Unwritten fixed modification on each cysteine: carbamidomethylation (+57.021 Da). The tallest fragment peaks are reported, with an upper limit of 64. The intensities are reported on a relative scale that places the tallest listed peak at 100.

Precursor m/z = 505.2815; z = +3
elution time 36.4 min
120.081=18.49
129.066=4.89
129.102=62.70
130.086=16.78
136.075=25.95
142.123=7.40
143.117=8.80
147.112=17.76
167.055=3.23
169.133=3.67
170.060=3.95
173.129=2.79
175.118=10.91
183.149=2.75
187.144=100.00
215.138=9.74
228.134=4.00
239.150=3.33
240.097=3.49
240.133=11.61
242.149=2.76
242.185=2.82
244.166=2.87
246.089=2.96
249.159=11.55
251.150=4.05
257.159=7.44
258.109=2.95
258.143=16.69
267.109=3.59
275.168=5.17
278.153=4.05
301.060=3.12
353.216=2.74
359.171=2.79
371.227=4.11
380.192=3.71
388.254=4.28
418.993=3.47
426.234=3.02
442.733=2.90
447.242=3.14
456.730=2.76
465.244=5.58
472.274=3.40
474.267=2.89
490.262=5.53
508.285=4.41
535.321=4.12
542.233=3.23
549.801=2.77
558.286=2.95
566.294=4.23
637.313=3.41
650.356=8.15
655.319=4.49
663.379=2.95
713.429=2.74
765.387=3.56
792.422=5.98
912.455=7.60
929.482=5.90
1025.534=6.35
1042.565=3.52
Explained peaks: 147.112 -> y1; 275.168 -> y2; 388.254 -> y3; 535.321 -> y4; 663.379 -> y5; 792.422 -> y6; 929.482 -> y7; 465.244 -> y7++; 1042.565 -> y8; 650.356 -> y10++; 215.138 -> b2; 472.274 -> b4; 426.234 -> b7++; 490.262 -> b8++; 129.102 -> y1-H2O; 130.086 -> y1-NH3; 257.159 -> y2-H2O; 258.143 -> y2-NH3; 371.227 -> y3-NH3; 912.455 -> y7-NH3; 456.730 -> y7-NH3++; 1025.534 -> y8-NH3; 187.144 -> a2; 240.097 -> internal-EQ-H2O; 242.149 -> internal-LQ; 242.185 -> internal-IK; 251.150 -> internal-IH; 258.109 -> internal-EQ; 267.109 -> internal-HE; 380.192 -> internal-EIH; 508.285 -> internal-KEIH; 542.233 -> internal-HEQF; 120.081 -> Imm-F
Proposed peptides:
#1 TIKEIHEQFLQK 99%
Modified residues: none
Calculated monoisotopic mass: 1512.8300 Da
Intensity explained: 69%
Bonds covered: 9 of 11
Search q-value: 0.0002
Protein's organism: Mus musculus
Measured neutral mass: 1512.823 Da

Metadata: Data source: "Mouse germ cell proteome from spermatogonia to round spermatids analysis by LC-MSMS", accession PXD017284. Source organism: Mus musculus. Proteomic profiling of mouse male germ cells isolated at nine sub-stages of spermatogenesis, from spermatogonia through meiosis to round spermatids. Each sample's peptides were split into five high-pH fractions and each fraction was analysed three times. Sample details: material: male germ cells; fraction: fraction 4. The peptides result from digestion with trypsin. Spectra were acquired by HCD fragmentation; the instrument was Q Exactive HF.